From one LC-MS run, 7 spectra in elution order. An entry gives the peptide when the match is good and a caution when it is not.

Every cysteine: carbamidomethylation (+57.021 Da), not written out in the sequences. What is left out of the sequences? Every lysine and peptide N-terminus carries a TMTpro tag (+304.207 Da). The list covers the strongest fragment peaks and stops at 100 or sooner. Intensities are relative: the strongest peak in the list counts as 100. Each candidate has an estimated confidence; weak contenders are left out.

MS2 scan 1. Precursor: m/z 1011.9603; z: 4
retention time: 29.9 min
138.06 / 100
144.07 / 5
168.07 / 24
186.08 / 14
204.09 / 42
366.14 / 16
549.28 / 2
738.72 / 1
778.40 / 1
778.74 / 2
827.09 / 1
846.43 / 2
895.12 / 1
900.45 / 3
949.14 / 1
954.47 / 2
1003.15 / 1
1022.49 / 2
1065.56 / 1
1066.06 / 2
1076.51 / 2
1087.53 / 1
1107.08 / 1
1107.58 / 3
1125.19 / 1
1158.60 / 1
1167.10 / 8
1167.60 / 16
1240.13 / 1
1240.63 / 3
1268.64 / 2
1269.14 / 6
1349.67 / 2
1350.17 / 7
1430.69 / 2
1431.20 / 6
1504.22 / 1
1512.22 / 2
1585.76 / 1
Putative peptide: not identified

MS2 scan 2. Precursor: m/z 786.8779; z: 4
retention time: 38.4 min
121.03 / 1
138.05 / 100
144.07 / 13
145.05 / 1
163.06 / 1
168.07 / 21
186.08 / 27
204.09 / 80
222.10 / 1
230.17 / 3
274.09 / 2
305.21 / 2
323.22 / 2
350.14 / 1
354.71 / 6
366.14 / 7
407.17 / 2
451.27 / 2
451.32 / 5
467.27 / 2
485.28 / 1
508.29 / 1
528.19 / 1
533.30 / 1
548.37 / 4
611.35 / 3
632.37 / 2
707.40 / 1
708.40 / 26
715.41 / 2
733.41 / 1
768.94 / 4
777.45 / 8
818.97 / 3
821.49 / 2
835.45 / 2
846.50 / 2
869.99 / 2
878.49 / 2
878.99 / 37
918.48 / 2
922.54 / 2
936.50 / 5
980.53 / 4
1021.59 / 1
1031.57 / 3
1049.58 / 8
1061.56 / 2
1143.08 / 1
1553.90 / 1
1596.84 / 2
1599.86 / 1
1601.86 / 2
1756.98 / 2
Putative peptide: GGNVTLPCK carrying about 1591 Da of N-glycan of unsettled composition (confidence 0.90)
What each peak is: [(138.05, "HexNAc fragment oxonium"), (144.07, "HexNAc fragment oxonium"), (168.07, "HexNAc-2H2O oxonium"), (186.08, "HexNAc-H2O oxonium"), (204.09, "HexNAc oxonium"), (305.21, "tag ion"), (354.71, "y3++"), (366.14, "HexHexNAc oxonium"), (451.32, "y1"), (528.19, "Hex2HexNAc oxonium"), (533.30, "b3"), (611.35, "y2"), (632.37, "b4"), (708.40, "y3"), (715.41, "b5-H2O"), (733.41, "b5"), (777.45, "Y0++"), (821.49, "y4"), (846.50, "b6"), (878.99, "Y1++"), (922.54, "y5"), (980.53, "Y2++"), (1061.56, "Y3++"), (1553.90, "Y0"), (1756.98, "Y1")]

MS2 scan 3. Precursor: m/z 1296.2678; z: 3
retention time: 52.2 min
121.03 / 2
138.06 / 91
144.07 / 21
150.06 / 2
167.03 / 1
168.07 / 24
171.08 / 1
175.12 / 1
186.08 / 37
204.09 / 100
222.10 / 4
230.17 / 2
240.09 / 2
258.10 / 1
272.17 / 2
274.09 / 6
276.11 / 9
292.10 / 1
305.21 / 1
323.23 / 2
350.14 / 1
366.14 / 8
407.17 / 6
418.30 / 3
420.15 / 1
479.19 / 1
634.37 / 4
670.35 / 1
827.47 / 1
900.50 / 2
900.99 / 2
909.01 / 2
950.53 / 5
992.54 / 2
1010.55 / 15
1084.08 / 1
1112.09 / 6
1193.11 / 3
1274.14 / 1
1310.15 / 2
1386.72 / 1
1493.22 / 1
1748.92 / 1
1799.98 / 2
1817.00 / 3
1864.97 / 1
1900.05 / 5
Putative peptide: ITDIENGSLANIPR carrying about 2070 Da of N-glycan of unsettled composition (confidence 0.90)
What each peak is: [(138.06, "HexNAc fragment oxonium"), (144.07, "HexNAc fragment oxonium"), (168.07, "HexNAc-2H2O oxonium"), (175.12, "y1"), (186.08, "HexNAc-H2O oxonium"), (204.09, "HexNAc oxonium"), (272.17, "y2"), (305.21, "tag ion"), (366.14, "HexHexNAc oxonium"), (418.30, "b1"), (634.37, "b3"), (827.47, "y8"), (909.01, "Y0++"), (1010.55, "Y1++"), (1112.09, "Y2++"), (1193.11, "Y3++"), (1274.14, "Y4++"), (1817.00, "Y0")]

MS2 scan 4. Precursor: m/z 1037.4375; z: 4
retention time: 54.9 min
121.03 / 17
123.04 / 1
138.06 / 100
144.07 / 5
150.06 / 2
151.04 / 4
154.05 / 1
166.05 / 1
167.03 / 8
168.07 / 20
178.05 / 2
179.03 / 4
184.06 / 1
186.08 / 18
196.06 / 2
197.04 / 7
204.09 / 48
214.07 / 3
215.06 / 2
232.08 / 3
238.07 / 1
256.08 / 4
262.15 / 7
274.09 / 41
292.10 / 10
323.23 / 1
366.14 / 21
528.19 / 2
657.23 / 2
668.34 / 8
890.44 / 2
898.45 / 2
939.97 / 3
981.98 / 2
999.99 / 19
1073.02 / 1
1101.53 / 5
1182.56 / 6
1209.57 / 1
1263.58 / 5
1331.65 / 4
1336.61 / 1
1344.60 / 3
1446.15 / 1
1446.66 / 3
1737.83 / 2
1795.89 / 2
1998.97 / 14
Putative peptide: FEN[Glycan:HexNAc4Hex5Fuc1NeuAc2]QTGFPPPDSR (confidence 0.90)
What each peak is: [(138.06, "HexNAc fragment oxonium"), (144.07, "HexNAc fragment oxonium"), (168.07, "HexNAc-2H2O oxonium"), (186.08, "HexNAc-H2O oxonium"), (204.09, "HexNAc oxonium"), (262.15, "y2"), (274.09, "NeuAc-H2O oxonium"), (292.10, "NeuAc oxonium"), (366.14, "HexHexNAc oxonium"), (528.19, "Hex2HexNAc oxonium"), (657.23, "HexHexNAcNeuAc oxonium"), (668.34, "y6"), (898.45, "Y0++"), (999.99, "Y1++"), (1073.02, "Y1+Fuc++"), (1101.53, "y10"), (1182.56, "Y3++"), (1263.58, "Y4++"), (1344.60, "y12"), (1795.89, "Y0"), (1998.97, "Y1")]

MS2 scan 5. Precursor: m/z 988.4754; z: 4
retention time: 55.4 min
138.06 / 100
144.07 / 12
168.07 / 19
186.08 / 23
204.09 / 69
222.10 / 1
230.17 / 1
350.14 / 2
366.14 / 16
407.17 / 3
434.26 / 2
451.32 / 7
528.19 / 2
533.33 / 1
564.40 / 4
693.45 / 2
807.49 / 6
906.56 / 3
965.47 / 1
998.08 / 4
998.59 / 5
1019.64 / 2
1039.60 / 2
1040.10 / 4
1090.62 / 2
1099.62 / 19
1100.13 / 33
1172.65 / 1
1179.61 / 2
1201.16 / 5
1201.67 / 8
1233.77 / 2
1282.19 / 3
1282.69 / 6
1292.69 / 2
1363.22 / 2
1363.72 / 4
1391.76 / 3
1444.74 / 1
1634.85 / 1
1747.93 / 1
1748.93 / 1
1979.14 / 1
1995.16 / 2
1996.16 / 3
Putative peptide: EVNDTLLVNELK with an N-glycan of about 1956 Da, composition not settled (confidence 0.90)
What each peak is: [(138.06, "HexNAc fragment oxonium"), (144.07, "HexNAc fragment oxonium"), (168.07, "HexNAc-2H2O oxonium"), (186.08, "HexNAc-H2O oxonium"), (204.09, "HexNAc oxonium"), (366.14, "HexHexNAc oxonium"), (434.26, "b1"), (451.32, "y1"), (528.19, "Hex2HexNAc oxonium"), (533.33, "b2"), (564.40, "y2"), (693.45, "y3"), (807.49, "y4"), (906.56, "y5"), (998.08, "Y0++"), (998.59, "Y0++ isotope"), (1019.64, "y6"), (1099.62, "Y1++"), (1100.13, "Y1++ isotope"), (1172.65, "Y1+Fuc++"), (1201.16, "Y2++"), (1201.67, "Y2++ isotope"), (1233.77, "y8"), (1282.19, "Y3++"), (1282.69, "Y3++ isotope"), (1363.22, "Y4++"), (1363.72, "Y4++ isotope"), (1995.16, "Y0"), (1996.16, "Y0 isotope")]

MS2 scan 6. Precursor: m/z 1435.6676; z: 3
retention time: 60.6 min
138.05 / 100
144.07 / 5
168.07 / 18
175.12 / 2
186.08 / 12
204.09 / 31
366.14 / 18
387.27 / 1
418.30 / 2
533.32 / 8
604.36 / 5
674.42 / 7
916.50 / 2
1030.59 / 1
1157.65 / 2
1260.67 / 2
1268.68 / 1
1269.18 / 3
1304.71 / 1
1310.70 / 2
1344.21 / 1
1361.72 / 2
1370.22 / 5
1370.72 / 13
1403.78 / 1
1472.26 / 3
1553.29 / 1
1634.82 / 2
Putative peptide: LDAPTNLQFVNETDSTVLVR plus an N-glycan near 1769 Da; its composition is open (confidence 0.90)
What each peak is: [(138.05, "HexNAc fragment oxonium"), (144.07, "HexNAc fragment oxonium"), (168.07, "HexNAc-2H2O oxonium"), (175.12, "y1"), (186.08, "HexNAc-H2O oxonium"), (204.09, "HexNAc oxonium"), (366.14, "HexHexNAc oxonium"), (387.27, "y3"), (418.30, "b1"), (533.32, "b2"), (604.36, "b3"), (674.42, "y6"), (916.50, "b6"), (1157.65, "b8"), (1268.68, "Y0++"), (1269.18, "Y0++ isotope"), (1304.71, "b9"), (1370.22, "Y1++"), (1370.72, "Y1++ isotope"), (1403.78, "b10")]

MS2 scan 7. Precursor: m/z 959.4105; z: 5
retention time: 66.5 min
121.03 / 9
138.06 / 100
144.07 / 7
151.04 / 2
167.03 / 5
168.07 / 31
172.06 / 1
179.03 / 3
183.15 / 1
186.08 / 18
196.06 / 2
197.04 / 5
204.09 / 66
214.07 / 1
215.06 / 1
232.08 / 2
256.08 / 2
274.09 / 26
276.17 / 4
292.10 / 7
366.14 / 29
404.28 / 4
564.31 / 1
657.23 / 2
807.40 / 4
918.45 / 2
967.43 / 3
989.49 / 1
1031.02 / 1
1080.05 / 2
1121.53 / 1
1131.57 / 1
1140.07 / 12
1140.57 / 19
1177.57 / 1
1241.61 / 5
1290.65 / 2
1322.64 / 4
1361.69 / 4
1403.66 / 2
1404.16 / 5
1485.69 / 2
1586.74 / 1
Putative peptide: VCQDCPLLAPLNDTR with an N-glycan of about 2717 Da, composition not settled (confidence 0.90)
What each peak is: [(138.06, "HexNAc fragment oxonium"), (144.07, "HexNAc fragment oxonium"), (168.07, "HexNAc-2H2O oxonium"), (186.08, "HexNAc-H2O oxonium"), (204.09, "HexNAc oxonium"), (274.09, "NeuAc-H2O oxonium"), (276.17, "y2"), (292.10, "NeuAc oxonium"), (366.14, "HexHexNAc oxonium"), (404.28, "b1"), (564.31, "b2"), (657.23, "HexHexNAcNeuAc oxonium"), (807.40, "b4"), (967.43, "b5"), (1140.07, "Y1++"), (1140.57, "Y1++ isotope"), (1177.57, "b7"), (1241.61, "Y2++"), (1290.65, "b8"), (1322.64, "Y3++"), (1361.69, "b9"), (1403.66, "Y4++"), (1404.16, "Y4++ isotope")]

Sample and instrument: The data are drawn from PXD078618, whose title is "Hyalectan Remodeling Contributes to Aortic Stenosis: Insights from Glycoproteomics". The biological material was derived from Homo sapiens. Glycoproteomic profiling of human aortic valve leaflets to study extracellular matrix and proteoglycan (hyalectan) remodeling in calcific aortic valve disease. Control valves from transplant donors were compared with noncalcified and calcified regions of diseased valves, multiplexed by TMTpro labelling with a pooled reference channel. Conditions of this sample: material: aortic valve leaflet; extract: guanidine HCl extract, glycopeptide enriched (HILIC-Z); multiplexed groups: control valve, noncalcified and calcified regions of diseased valve, pooled reference. Cleaved with trypsin. Fragmentation: HCD; instrument: Orbitrap Ascend.